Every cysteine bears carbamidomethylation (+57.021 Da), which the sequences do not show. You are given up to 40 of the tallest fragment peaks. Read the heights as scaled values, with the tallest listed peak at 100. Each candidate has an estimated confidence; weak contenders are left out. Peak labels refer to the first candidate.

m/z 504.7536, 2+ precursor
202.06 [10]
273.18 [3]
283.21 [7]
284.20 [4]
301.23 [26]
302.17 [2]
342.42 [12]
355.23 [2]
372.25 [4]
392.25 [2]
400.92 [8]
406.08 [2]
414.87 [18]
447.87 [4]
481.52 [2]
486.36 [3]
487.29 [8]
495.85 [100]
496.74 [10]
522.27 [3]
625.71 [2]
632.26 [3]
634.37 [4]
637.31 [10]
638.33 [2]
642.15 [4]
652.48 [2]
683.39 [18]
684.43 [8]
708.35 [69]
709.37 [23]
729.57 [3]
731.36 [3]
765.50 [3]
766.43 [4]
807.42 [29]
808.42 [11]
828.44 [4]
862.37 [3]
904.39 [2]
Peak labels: 202.06 [b2]; 273.18 [a3]; 283.21 [b3-H2O]; 301.23 [b3]; 355.23 [b4-NH3]; 372.25 [b4]; 447.87 [y8^2]; 487.29 [b5]; 495.85 [precursor-H2O^2]; 522.27 [y4]; 634.37 [b6]; 637.31 [y5]; 638.33 [y5 M+1]; 708.35 [y6]; 709.37 [y6 M+1]; 807.42 [y7]; 808.42 [y7 M+1]; 862.37 [b8]
Interpretation: NSVADFEVK
Estimated probability: 99%
PTMs: none
Molecular formula: C44H69N11O16
Calculated monoisotopic mass: 1007.4924 Da
Intensity explained: 73%
Bonds covered: 7 of 8
Measured neutral mass: 1007.493 Da

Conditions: The sample analysed here came from Magallana gigas. Recorded for this sample: material: gill mitochondria; extract: phosphoprotein-enriched mitochondrial proteins. enzyme=trypsin. Fragment m/z values are accurate only to about 0.5.